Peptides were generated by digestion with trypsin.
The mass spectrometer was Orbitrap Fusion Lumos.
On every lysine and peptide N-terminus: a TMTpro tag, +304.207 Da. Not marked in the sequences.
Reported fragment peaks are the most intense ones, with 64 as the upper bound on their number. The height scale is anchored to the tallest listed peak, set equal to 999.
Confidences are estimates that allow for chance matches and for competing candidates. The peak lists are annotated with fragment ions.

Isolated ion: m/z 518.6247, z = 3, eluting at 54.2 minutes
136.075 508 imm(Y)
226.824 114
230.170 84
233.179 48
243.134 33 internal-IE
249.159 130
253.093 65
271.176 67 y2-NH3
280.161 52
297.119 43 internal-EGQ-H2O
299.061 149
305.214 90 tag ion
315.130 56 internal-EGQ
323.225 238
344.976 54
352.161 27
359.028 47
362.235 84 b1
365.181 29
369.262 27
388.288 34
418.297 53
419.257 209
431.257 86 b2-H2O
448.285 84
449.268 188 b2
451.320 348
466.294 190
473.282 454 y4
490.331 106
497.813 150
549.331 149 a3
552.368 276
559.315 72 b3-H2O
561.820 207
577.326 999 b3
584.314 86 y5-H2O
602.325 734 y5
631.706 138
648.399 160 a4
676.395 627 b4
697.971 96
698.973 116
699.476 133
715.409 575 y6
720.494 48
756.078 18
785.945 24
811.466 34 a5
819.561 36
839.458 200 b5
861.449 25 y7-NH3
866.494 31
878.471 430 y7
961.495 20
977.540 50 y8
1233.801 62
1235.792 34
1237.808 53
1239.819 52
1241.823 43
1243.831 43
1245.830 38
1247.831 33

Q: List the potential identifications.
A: GSQVYIEGQLR (firm, 99%)

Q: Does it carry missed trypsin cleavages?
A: None.

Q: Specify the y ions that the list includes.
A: y4, y5, y6, y7 and y8.